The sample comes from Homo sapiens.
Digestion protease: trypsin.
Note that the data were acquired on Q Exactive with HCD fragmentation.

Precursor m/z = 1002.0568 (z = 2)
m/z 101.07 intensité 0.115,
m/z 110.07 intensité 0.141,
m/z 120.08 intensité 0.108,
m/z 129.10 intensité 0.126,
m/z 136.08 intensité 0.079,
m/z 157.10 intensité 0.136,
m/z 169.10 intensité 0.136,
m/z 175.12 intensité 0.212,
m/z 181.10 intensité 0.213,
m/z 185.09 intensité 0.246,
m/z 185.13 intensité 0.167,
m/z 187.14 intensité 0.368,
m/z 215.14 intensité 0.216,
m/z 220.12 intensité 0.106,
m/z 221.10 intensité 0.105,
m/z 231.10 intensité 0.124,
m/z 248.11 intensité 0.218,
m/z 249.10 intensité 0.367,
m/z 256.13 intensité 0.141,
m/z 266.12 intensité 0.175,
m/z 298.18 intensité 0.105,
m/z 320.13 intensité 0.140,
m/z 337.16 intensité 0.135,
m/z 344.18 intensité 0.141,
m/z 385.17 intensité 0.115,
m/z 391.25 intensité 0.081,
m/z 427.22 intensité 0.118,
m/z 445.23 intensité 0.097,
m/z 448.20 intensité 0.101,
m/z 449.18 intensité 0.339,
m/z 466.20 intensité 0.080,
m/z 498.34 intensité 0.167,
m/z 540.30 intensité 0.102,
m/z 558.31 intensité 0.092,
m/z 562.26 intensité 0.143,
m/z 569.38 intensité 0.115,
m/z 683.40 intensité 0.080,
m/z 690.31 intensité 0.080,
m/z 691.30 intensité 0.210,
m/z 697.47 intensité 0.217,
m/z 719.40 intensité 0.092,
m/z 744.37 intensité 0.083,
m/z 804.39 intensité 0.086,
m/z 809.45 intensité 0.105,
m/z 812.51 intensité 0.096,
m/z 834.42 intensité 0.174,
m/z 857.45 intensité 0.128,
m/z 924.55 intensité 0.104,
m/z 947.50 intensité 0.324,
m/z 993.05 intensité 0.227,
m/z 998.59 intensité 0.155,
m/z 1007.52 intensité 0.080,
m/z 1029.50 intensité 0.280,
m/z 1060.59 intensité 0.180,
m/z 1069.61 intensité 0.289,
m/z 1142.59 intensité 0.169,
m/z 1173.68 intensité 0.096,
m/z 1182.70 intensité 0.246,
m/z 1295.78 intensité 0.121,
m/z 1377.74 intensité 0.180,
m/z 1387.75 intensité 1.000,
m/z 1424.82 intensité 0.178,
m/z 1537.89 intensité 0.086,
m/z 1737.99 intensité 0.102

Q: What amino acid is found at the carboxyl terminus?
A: Arginine (R).

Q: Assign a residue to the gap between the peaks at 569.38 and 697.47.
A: Peak-to-peak difference 128.09; matches lysine (K), residue mass 128.09.

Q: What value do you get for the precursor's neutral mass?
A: 2002.099 Da, which is the difference m/z − 1.00728 multiplied by 2.

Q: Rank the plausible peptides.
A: QHAEIEILAWDKAPILR 99%

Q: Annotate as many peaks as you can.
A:
| m/z | ion |
|---|---|
| 101.07 | a1 |
| 110.07 | H immonium |
| 169.10 | internal AP |
| 175.12 | y1 |
| 185.13 | internal LA |
| 248.11 | b2-18 |
| 249.10 | b2-17 |
| 266.12 | b2 |
| 320.13 | b3-17 |
| 337.16 | b3 |
| 448.20 | b4-18 |
| 449.18 | b4-17 |
| 466.20 | b4 |
| 498.34 | y4 |
| 562.26 | b5-17 |
| 569.38 | y5 |
| 691.30 | b6-17 |
| 697.47 | y6 |
| 804.39 | b7-17 |
| 993.05 | p-18^2 |
| 998.59 | y8 |
| 1069.61 | y9 |
| 1182.70 | y10 |
| 1295.78 | y11 |
| 1424.82 | y12 |
| 1537.89 | y13 |
| 1737.99 | y15 |

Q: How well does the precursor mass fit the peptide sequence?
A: The deviation from the calculated m/z of 1002.0573 is -0.5 ppm.